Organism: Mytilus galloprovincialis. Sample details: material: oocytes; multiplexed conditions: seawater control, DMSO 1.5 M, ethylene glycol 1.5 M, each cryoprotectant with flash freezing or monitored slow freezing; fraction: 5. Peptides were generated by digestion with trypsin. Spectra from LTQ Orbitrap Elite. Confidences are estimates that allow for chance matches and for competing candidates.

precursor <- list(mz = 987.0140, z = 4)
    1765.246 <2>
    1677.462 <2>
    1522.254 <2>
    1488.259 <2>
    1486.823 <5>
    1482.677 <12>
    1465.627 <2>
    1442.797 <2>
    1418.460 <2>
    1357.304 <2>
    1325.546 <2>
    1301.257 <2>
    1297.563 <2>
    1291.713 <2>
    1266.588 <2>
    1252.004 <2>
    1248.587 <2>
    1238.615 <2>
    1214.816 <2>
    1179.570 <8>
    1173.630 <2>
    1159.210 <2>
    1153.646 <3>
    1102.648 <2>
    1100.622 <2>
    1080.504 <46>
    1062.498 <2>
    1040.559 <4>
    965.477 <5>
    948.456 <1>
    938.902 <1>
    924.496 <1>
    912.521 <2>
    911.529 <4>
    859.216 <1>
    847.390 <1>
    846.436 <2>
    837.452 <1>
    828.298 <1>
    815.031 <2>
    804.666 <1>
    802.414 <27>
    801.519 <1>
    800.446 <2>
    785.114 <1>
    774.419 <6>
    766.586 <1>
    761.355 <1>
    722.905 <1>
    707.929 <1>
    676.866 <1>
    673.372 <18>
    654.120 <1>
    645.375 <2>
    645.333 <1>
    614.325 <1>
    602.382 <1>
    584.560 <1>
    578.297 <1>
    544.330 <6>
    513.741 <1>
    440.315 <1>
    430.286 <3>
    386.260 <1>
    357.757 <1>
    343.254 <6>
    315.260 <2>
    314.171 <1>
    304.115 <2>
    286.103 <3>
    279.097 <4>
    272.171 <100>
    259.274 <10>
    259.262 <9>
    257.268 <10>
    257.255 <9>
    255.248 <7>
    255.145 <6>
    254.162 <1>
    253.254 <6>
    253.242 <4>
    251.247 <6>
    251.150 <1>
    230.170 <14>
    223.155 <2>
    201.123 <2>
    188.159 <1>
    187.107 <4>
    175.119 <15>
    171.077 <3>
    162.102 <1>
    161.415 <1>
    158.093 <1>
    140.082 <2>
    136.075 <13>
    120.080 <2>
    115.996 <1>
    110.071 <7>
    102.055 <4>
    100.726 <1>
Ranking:
* [TMT6plex]-LSNEEYDVSTDISM[Oxidation]SGQK[TMT6plex]PVHLEALLNLDPR [0.99]
Mods: a TMT 6/10/11-plex tag on the N-terminus, oxidation on M14 and a TMT 6/10/11-plex tag on K18; Elemental formula: C165[13C]8H280N42[15N]2O58S; Calculated mass: 3944.0243 Da; Precursor error: +0.7 ppm; Intensity explained: 69%; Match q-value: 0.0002; Residues whose order the peaks leave open: S9-D11, I12-K18, P19-H21, L22-E23, A24-L26, N27-D29
Labelled peaks:
  102.06 imm. E
  110.07 imm. H
  136.08 imm. Y
  158.09 y1-NH3
  175.12 y1
  187.11 int VS
  201.12 int IS
  223.16 int HL-CO
  230.17 intact tag
  251.15 int HL
  254.16 y2-H2O
  255.15 y2-NH3
  272.17 y2
  279.10 int YD
  286.10 int STD-H2O
  304.12 int STD
  314.17 int LEA
  315.26 a1
  343.25 b1
  430.29 b2
  544.33 b3
  614.33 y5
  645.38 a4
  673.37 b4
  774.42 a5
  802.41 b5
  911.53 y8
  948.46 b6-NH3
  965.48 b6
  1062.50 b7-H2O
  1080.50 b7
  1153.65 y10
  1179.57 b8
  1248.59 b9-H2O
  1482.68 b11
  1486.82 y13